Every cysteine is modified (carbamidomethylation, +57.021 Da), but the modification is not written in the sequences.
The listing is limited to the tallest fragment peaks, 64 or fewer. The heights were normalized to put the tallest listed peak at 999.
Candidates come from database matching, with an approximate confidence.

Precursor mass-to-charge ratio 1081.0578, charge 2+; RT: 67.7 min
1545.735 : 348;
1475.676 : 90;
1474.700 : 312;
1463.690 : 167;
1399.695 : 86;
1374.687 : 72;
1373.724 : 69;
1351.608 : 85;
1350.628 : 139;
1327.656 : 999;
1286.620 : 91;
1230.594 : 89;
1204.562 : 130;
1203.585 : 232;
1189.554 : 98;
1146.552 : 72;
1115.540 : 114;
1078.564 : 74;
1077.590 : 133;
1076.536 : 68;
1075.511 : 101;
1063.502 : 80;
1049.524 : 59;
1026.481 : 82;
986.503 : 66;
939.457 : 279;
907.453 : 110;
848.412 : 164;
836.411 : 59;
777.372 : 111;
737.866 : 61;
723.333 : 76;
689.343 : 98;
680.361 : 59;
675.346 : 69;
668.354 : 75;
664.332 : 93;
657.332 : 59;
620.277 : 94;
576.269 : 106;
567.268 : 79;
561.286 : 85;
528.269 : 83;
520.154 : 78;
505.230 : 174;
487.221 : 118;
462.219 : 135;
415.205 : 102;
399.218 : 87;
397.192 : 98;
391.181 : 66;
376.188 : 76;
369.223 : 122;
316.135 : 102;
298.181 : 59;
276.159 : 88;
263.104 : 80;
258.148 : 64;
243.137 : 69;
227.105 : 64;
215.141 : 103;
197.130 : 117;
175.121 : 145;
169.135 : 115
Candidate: LGIPMSVLM(+15.99)GANIASEVADEK - high, 99%
Modified residues: oxidation on M9
Monoisotopic mass: 2160.0806 Da
Error: +9.4 ppm
Share of listed intensity explained: 29%
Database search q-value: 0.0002
From protein: Glycerol-3-phosphate dehydrogenase [NAD(+)], cytoplasmic (GPD1, P21695)
Species: Homo sapiens
Precursor neutral mass: 2160.101 Da
Residues whose order the peaks leave open: L1-I3, P4-V7, N12-I13, S15-E16, E20-K21
Explained peaks: 1545.74 = y15-NH3; 939.46 = y18²⁺; 1203.59 = y12; 1463.69 = y14; 848.41 = y8; 1350.63 = y13; 462.22 = y4; 777.37 = y7; 907.45 = y18-CH4SO²⁺; 1075.51 = y10; 1286.62 = y13-CH4SO; 276.16 = y2; 561.29 = y5; 1146.55 = y11; 391.18 = y3; 258.15 = y2-H2O

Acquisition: Source organism: Homo sapiens. Experimental condition: material: kidney biopsy, formalin-fixed paraffin-embedded; clinical group: focal segmental glomerulosclerosis (children). Enzyme used for proteolysis: trypsin. Fragment spectra were generated by HCD and measured on Q Exactive HF.